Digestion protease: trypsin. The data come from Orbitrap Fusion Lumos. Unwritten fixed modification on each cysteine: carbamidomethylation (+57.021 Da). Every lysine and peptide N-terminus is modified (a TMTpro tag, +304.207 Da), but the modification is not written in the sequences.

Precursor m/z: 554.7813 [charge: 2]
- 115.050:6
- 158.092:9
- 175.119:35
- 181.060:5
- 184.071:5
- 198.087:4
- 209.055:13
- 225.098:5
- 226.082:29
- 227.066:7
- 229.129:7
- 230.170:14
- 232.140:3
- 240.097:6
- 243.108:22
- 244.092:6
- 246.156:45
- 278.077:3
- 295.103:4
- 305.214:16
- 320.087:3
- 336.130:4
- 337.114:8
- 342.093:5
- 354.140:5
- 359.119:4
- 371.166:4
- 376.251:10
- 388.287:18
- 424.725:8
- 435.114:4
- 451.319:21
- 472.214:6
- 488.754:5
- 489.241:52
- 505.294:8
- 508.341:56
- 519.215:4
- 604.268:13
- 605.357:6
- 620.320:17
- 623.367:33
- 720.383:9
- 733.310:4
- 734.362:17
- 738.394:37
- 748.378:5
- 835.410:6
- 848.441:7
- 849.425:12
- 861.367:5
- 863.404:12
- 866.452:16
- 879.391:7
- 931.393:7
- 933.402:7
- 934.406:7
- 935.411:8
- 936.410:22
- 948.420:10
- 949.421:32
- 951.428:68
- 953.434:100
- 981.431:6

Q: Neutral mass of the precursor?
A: (m/z − 1.00728) × 2 = 1107.548 Da.

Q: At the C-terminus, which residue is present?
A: Arginine [R].

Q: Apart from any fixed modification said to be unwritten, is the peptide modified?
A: No, nothing to report.

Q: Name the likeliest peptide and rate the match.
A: AEDNEAR (0.99)

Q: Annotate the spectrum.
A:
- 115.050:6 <n/a>
- 158.092:9 <y1-NH3>
- 175.119:35 <y1>
- 181.060:5 <n/a>
- 184.071:5 <n/a>
- 198.087:4 <n/a>
- 209.055:13 <n/a>
- 225.098:5 <n/a>
- 226.082:29 <n/a>
- 227.066:7 <n/a>
- 229.129:7 <y2-NH3>
- 230.170:14 <n/a>
- 232.140:3 <n/a>
- 240.097:6 <n/a>
- 243.108:22 <n/a>
- 244.092:6 <n/a>
- 246.156:45 <y2>
- 278.077:3 <n/a>
- 295.103:4 <n/a>
- 305.214:16 <intact tag>
- 320.087:3 <n/a>
- 336.130:4 <n/a>
- 337.114:8 <n/a>
- 342.093:5 <n/a>
- 354.140:5 <n/a>
- 359.119:4 <EDN internal>
- 371.166:4 <n/a>
- 376.251:10 <b1>
- 388.287:18 <n/a>
- 424.725:8 <n/a>
- 435.114:4 <n/a>
- 451.319:21 <n/a>
- 472.214:6 <y4-NH3>
- 488.754:5 <n/a>
- 489.241:52 <y4>
- 505.294:8 <b2>
- 508.341:56 <n/a>
- 519.215:4 <n/a>
- 604.268:13 <y5>
- 605.357:6 <n/a>
- 620.320:17 <b3>
- 623.367:33 <n/a>
- 720.383:9 <n/a>
- 733.310:4 <y6>
- 734.362:17 <b4>
- 738.394:37 <n/a>
- 748.378:5 <n/a>
- 835.410:6 <a5>
- 848.441:7 <n/a>
- 849.425:12 <n/a>
- 861.367:5 <n/a>
- 863.404:12 <b5>
- 866.452:16 <n/a>
- 879.391:7 <n/a>
- 931.393:7 <n/a>
- 933.402:7 <n/a>
- 934.406:7 <n/a>
- 935.411:8 <n/a>
- 936.410:22 <n/a>
- 948.420:10 <n/a>
- 949.421:32 <n/a>
- 951.428:68 <n/a>
- 953.434:100 <n/a>
- 981.431:6 <n/a>

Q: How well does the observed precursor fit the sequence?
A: Compared with the calculated m/z (554.7813), the error amounts to -0.1 ppm.

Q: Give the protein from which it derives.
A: Serine/threonine-protein kinase Nek1 (Nek1, P51954), residues 457 to 463.

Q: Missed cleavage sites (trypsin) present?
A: Count: 0.

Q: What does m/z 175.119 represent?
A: At m/z 175.119: y1, corresponding to the last residue (R), charge 1+.